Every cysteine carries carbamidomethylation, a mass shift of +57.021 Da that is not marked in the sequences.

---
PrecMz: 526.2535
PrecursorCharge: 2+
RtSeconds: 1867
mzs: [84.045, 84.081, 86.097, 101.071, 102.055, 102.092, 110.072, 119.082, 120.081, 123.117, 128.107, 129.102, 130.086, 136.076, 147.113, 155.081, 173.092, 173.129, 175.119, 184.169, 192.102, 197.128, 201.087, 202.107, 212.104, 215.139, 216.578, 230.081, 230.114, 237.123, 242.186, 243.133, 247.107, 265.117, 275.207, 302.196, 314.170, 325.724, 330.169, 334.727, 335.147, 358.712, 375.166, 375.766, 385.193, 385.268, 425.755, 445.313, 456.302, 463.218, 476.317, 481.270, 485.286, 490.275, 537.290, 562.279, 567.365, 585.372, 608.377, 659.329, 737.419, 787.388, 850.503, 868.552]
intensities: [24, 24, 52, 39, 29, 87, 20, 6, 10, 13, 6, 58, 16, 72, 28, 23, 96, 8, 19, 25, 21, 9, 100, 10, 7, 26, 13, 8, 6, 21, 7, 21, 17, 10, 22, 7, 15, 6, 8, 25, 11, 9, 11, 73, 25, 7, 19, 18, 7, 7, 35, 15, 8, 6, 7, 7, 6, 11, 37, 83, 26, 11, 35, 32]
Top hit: YTQPNICR
Confidence in the match: very high
Formula: C44H70N14O14S | Mass error: +0.7 ppm | Bond coverage: 5 of 7 | Source protein: DNA replication licensing factor MCM6 (Mcm6, P97311) | Protein positions: 174-181 | Observed mass: 1050.492 Da
Peak assignments: [(659.329, "y5"), (136.076, "immonium Y"), (86.097, "immonium L/I"), (101.071, "immonium Q"), (84.045, "immonium Q-17"), (237.123, "a2"), (175.119, "y1"), (247.107, "b2-18"), (335.147, "y2"), (787.388, "y6"), (375.166, "b3-18"), (265.117, "b2"), (330.169, "y5^2"), (562.279, "y4")]
Looks chimeric with: AELEYGLKK, charge 2, m/z 525.80; its peaks: y1 147.113, b2 201.087, y2 275.207, b3 314.170, y4 445.313, y5 608.377, y6 737.419, y7 850.503

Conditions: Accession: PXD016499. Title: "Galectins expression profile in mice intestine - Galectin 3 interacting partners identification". Organism(s): Mus musculus. Experimental condition: strain: C57BL/6; material: jejunum enterocytes. Digest: trypsin. The experiment used HCD for fragmentation.